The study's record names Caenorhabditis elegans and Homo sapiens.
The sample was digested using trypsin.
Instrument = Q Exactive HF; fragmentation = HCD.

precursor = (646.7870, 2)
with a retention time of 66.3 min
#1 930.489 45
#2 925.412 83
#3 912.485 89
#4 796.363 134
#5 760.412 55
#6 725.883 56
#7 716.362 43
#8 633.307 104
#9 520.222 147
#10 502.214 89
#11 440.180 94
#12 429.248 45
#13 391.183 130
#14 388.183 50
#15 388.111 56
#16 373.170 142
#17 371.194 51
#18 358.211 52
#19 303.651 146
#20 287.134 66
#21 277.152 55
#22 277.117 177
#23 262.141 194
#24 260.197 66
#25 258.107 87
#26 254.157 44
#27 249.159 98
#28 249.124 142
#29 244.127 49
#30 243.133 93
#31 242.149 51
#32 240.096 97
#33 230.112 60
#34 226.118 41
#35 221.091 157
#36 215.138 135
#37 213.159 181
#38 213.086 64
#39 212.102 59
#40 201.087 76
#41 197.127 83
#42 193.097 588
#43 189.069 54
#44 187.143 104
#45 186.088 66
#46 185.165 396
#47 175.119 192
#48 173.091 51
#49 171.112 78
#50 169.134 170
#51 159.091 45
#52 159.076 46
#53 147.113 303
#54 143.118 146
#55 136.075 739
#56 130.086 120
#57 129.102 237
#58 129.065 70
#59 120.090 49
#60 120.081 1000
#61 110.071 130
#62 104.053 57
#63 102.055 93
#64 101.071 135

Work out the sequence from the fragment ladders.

The precursor sits at m/z 646.7870 with charge 2+, so the neutral mass is 1291.559 Da.

We read the y series from the C-terminus, starting from water plus a proton (19.018):
y1 147.113: +128.095 = K
y2 262.141: +115.028 = perhaps D
y3 391.183: +129.042 = E
y4 520.222: +129.039 = E
y5 633.307: +113.085 = L/I
y6 796.363: +163.056 = Y
y7 925.412: +129.049 = E
The whole peptide (MH+) lies 367.15 above the last y ion, matching residues left unassigned

Result: <gap 367.15>EYLEE<gap 115.028>K, incomplete where a mass is shown. Leu and Ile weigh the same, so both are written L.

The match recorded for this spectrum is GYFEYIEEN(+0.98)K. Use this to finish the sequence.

367.15 Da is GYF, whose residues add up to 367.153.
115.028 Da is N(+0.98), whose residues add up to 115.027.
The whole peptide comes to 1291.561 Da, against 1291.559 measured.

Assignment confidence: 99%
Peak identities: 102.06 E immonium, 120.08 F immonium, 129.10 y_1-H2O, 130.09 y_1-NH3, 136.08 Y immonium, 147.11 y_1, 193.10 a_2, 215.14 IE-CO internal, 221.09 b_2, 243.13 IE internal, 244.13 y_2-H2O, 249.12 FE-CO internal, 249.16 YI-CO internal, 262.14 y_2, 277.12 FE internal, 277.15 YI internal, 373.17 y_3-H2O, 391.18 y_3, 440.18 YFE internal, 502.21 y_4-H2O, 520.22 y_4, 633.31 y_5, 796.36 y_6, 925.41 y_7